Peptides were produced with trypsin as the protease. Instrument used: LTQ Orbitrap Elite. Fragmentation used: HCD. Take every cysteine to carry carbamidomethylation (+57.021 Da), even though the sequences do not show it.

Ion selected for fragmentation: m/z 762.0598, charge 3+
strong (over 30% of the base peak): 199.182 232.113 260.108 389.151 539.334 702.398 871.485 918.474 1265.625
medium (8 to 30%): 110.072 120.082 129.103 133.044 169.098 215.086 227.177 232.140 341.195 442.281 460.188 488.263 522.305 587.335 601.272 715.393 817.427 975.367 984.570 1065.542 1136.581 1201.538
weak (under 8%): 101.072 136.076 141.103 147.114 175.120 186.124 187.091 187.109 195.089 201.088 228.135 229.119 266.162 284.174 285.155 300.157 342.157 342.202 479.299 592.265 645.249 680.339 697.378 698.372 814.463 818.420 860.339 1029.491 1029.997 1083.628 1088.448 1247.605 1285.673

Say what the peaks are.
y(1)+ 147.114, y(2)+ 284.174, y(3)+ 341.195, y(4)+ 488.263, y(5)+ 587.335, y(6)+ 715.393, y(7)+ 814.463, y(8)+ 871.485, y(9)+ 984.570, y(10)+ 1083.628, y(19)++ 1029.491, b(2)+ 227.177, b(3)+ 342.202, b(11)+ 1201.538, b(11)++ 601.272, y(1)-H2O+ 129.103, y(2)-H2O+ 266.162, y(6)-NH3+ 698.372, b(11)-H2O++ 592.265, a(2)+ 199.182, internal GVQ 285.155, internal FGH 342.157, immonium Q 101.072, immonium H 110.072, immonium F 120.082, y(19)++ isotope 1029.997

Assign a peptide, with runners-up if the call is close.
LLDDGKNDQSDVLGVQVFGHK (confidence 99%)

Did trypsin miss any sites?
1, namely after K6.

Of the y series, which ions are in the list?
y1, y2, y3, y4, y5, y6, y7, y8, y9, y10 and y19.

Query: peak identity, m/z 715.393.
The ion observed at m/z 715.393 is y(6)+. It represents the last 6 residues (QVFGHK), charge 1+.